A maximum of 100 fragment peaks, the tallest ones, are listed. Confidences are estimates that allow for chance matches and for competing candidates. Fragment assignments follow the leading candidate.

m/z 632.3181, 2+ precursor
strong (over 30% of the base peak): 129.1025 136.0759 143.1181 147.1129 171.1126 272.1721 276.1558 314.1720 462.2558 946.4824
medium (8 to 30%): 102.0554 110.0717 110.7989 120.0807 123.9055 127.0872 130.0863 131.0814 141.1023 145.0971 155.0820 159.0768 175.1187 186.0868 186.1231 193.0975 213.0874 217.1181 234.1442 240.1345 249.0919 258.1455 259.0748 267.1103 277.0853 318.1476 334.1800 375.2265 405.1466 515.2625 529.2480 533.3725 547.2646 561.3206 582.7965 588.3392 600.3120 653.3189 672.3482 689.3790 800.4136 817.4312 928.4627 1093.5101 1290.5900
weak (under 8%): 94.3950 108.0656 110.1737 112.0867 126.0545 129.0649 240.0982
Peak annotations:
y1 147.1129
y2 276.1558
y3 375.2265
y4 462.2558
y5 561.3206
y6 689.3790
y7 817.4312
y8 946.4824
y9 1093.5101
y9²⁺ 547.2646
b2 171.1126
b3 318.1476
y1-H2O 129.1025
y1-NH3 130.0863
y2-H2O 258.1455
y6-NH3 672.3482
y7-NH3 800.4136
y8-H2O 928.4627
y9-CH4SO²⁺ 515.2625
a2 143.1181
precursor-CH4SO²⁺ 600.3120
internal M[+15.9949]E-CO 249.0919
internal M[+15.9949]E-H2O 259.0748
internal M[+15.9949]E 277.0853
internal M[+15.9949]EQ 405.1466
imm E 102.0554
Potential peptides:
  GLM[+15.9949]EQQVSVEK (0.99)
Bonds covered: 9 of 10
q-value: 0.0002
Protein's organism: Anaerostipes caccae
Precursor neutral mass: 1262.622 Da
Residues the ladder does not order: G1-L2

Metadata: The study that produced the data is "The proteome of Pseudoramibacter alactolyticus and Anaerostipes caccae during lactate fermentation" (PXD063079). Species listed for the study: Anaerostipes caccae and Pseudoramibacter alactolyticus. Recorded for this sample: material: cells; time: mid-exponential phase. Protease: trypsin. Recorded with HCD fragmentation (instrument: Q Exactive).